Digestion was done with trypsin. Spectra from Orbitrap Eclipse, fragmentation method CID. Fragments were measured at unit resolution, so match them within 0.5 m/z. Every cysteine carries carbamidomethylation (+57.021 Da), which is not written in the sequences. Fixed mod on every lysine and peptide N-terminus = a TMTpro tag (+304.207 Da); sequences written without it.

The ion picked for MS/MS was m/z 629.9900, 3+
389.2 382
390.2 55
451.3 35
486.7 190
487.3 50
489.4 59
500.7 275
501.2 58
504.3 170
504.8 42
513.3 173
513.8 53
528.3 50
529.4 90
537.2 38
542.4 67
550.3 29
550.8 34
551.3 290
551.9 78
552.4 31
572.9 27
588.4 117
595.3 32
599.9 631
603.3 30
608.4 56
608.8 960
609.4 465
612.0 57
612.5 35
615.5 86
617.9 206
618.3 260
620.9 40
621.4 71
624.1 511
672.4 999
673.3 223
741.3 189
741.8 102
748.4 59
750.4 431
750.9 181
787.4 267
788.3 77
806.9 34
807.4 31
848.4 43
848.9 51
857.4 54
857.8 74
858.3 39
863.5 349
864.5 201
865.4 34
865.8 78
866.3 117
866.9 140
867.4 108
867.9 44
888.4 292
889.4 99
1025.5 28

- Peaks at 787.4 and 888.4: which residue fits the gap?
  Observed difference: 101.0. Matching residue: threonine (T). Residue mass: 101.0.

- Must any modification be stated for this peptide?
  Negative.

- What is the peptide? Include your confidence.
  ALVCDHTDPADLTR 99%

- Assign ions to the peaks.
  672.4 (y6) | 608.8 (b8++) | 599.9 (b8-H2O++) | 624.1 (p-H2O+++) | 750.4 (b11++) | 389.2 (y3) | 863.5 (b5) | 888.4 (y8) | 551.3 (b7++) | 500.7 (b6++) | 787.4 (y7) | 673.3 (y6 iso1) | 864.5 (b5 iso1) | 741.3 (b11-H2O++) | 513.3 (y9++) | 504.3 (y4) | 588.4 (b3) | 889.4 (y8 iso1) | 788.3 (y7 iso1) | 748.4 (b4) | 489.4 (b2) | 390.2 (y3 iso1) | 857.4 (b13++) | 487.3 (y4-NH3) | 806.9 (b12++) | 1025.5 (y9)

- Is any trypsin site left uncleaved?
  Missed sites: 0.

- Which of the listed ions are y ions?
  y3, y4, y6, y7, y8 and y9.

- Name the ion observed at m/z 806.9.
  m/z 806.9 corresponds to b12++, i.e. the first 12 residues (ALVCDHTDPADL), charge 2+.

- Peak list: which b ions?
  b2, b3, b4, b5, b6, b7, b8, b11, b12 and b13.